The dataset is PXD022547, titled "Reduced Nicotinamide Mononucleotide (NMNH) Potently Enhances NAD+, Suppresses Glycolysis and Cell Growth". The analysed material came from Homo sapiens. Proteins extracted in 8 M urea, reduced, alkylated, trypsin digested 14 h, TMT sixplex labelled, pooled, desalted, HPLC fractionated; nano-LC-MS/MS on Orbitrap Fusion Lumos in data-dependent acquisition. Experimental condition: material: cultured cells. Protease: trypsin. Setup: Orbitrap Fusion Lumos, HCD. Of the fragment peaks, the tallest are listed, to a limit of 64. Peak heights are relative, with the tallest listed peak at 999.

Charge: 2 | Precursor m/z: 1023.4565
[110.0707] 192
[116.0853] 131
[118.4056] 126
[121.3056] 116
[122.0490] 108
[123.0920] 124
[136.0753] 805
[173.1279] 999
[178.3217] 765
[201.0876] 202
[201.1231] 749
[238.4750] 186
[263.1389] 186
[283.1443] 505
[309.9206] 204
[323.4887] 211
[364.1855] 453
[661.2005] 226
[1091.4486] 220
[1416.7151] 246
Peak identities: none made
Possible identities: unassigned
Measured neutral mass: 2044.898 Da